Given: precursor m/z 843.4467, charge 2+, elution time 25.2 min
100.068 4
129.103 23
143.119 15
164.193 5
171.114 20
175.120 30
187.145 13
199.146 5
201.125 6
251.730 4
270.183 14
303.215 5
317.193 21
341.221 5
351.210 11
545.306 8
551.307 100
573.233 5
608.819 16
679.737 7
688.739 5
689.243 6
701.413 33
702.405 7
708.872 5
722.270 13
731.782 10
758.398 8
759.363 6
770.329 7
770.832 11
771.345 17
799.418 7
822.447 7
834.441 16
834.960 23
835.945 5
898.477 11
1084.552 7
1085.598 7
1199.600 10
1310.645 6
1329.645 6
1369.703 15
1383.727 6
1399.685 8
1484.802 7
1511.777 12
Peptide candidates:
1) AVVAEDSVVDRVEAAR - 99%
Chemical formula: C70H120N22O26 | Intensity explained: 60% | Bonds covered: 9 of 15 | From protein: Acyl-CoA synthetase (C3Y92_09050, A0A4P6HLD0) | Precursor neutral mass: 1684.879 Da | Residues the ladder does not order: A1-V2, S7-D10, V12-E13
Assignments:
- 143.119: a2
- 171.114: b2
- 175.120: y1
- 199.146: internal VV
- 270.183: b3
- 317.193: y3
- 341.221: b4
- 545.306: y5
- 551.307: y10 2+
- 608.819: y11 2+
- 701.413: y6
- 708.872: y13 2+
- 758.398: y14 2+
- 799.418: y7-NH3
- 834.441: prec-H2O 2+
- 898.477: y8-NH3
- 1199.600: y11-NH3
- 1369.703: b13
- 1399.685: y13-NH3
- 1511.777: b15

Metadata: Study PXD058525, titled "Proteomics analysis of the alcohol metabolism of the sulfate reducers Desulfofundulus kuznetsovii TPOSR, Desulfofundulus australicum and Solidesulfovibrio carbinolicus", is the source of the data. The digesting enzyme was trypsin. The spectra come from Orbitrap Exploris 480, and fragmentation was by HCD.